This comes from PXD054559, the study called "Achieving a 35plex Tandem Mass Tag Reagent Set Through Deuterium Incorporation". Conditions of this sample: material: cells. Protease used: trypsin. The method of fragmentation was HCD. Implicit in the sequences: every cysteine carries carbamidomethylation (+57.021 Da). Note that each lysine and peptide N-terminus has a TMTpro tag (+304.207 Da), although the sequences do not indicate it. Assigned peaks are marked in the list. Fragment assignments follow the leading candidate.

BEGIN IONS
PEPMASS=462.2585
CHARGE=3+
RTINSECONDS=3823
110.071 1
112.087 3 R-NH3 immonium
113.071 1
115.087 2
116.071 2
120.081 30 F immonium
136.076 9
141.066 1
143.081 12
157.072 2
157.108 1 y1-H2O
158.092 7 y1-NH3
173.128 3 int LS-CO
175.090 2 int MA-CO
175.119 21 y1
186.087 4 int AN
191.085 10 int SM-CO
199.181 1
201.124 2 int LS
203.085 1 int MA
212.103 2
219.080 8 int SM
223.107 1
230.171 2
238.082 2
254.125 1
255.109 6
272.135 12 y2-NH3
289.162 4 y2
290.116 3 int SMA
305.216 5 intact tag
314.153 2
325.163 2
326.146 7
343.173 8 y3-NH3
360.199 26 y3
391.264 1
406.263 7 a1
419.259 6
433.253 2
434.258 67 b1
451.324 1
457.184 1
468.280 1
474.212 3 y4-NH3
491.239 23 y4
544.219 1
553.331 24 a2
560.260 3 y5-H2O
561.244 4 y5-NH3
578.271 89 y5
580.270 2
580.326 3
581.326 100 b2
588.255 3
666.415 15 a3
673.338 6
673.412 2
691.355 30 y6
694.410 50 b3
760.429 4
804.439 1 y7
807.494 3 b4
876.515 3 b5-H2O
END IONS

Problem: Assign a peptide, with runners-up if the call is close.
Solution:
  EFLLSMANR, firm, 99%

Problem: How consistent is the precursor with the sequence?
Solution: The error is +2.3 ppm relative to the theoretical m/z of 462.2574.